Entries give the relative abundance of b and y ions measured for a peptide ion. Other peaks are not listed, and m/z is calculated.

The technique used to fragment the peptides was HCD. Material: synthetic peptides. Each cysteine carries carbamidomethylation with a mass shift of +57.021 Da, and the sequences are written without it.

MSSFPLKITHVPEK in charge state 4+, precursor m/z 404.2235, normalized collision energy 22
147.113 6 y1
187.108 1 y3++
219.080 4 b2
236.642 2 y4++
276.155 2 y2
355.695 2 y6++
373.208 30 y3
381.539 4 b10+++
387.905 10 y10+++
412.237 3 y7++
436.927 17 y11+++
465.938 6 y12+++
472.277 6 y4
476.285 6 y8++
494.949 100 y13+++
532.827 4 y9++
571.805 8 b10++
581.353 73 y10++
609.336 2 y5
654.887 20 y11++
669.866 2 b12++
698.403 4 y12++
710.383 3 y6
823.467 3 y7
951.562 1 y8
1005.544 2 b9

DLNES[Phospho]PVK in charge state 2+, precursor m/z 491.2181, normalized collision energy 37
147.113 72 y1
229.118 30 b2
246.181 15 y2
343.234 100 y3
510.232 10 y4
753.318 29 y6

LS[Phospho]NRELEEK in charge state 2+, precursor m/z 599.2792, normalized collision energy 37
147.113 100 y1
276.155 92 y2
402.217 2 y6++
405.198 12 y3
459.238 9 y7++
518.282 14 y4
647.325 7 y5
803.426 4 y6
917.469 5 y7

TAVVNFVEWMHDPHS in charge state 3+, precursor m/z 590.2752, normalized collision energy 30
106.050 2 y1
173.092 95 b2
243.109 16 y2
272.160 40 b3
296.627 2 y5++
340.162 100 y3
371.229 4 b4
455.188 14 y4
519.709 5 y8++
569.243 8 y9++
592.247 17 y5
632.340 3 b6
642.777 16 y10++
699.798 41 y11++
723.288 14 y6
749.333 38 y12++
798.867 26 y13++
834.385 5 y14++
909.367 16 y7
1038.410 19 y8
1137.478 11 y9
1284.547 4 y10
1398.590 4 y11

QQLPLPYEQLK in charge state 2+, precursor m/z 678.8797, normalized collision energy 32
147.113 6 y1
257.124 32 b2
260.197 4 y2
370.208 14 b3
388.255 7 y3
389.211 8 y6++
445.753 1 y7++
494.279 4 y8++
517.298 8 y4
550.821 2 y9++
680.361 5 y5
777.414 100 y6
890.498 9 y7
987.551 75 y8
1100.635 19 y9

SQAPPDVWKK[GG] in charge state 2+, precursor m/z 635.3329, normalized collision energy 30
216.098 50 b2
261.156 6 y1
287.135 23 b3
389.251 8 y2
443.743 9 y6++
492.269 100 y7++
527.788 3 y8++
575.330 9 y3
674.398 4 y4
695.336 1 b7
789.425 4 y5
881.415 1 b8
886.478 30 y6
983.531 61 y7
1054.568 18 y8

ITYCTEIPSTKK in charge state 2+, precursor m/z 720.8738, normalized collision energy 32
147.113 5 y1
215.139 21 b2
275.208 6 y2
376.255 5 y3
378.202 2 b3
463.287 4 y4
532.276 17 y9++
538.233 2 b4
560.340 100 y5
613.808 20 y10++
639.281 2 b5
664.332 15 y11++
673.424 21 y6
768.323 4 b6
802.467 18 y7
903.515 47 y8
1063.545 38 y9
1226.609 31 y10
1327.656 9 y11

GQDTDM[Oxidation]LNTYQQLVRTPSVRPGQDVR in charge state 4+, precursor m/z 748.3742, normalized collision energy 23
175.119 3 y1
186.087 46 b2
274.187 100 y2
301.114 19 b3
402.162 13 b4
517.189 6 b5
569.992 3 y15+++
612.678 5 y16+++
664.224 3 b6
667.033 11 y17+++
671.347 2 y6
700.715 21 y18+++
738.729 68 y19+++
776.424 36 y20+++
777.308 3 b7
825.436 30 y21+++
863.778 41 y22+++
897.461 36 y23+++
906.436 11 b24+++
935.803 78 y24+++
1209.098 5 b21++

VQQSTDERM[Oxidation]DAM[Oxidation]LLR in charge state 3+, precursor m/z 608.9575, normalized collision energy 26
175.119 2 y1
228.134 25 b2
356.193 4 b3
583.786 11 y9++
619.360 2 y5
641.300 4 y10++
691.824 8 y11++
735.340 31 y12++
799.369 100 y13++
863.398 6 y14++

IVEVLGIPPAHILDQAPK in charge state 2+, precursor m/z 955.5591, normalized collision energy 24
213.160 4 b2
244.166 5 y2
342.202 10 b3
441.271 12 b4
443.261 3 y4
554.355 6 b5
593.833 9 y11++
611.376 33 b6
650.375 1 y12++
678.885 2 y13++
724.460 22 b7
735.427 4 y14++
784.962 2 y15++
849.483 3 y16++
992.552 1 y9
1089.605 1 y10
1186.658 100 y11
1299.742 4 y12
1356.763 14 y13
1467.857 1 b14
1469.848 5 y14
1666.953 3 b16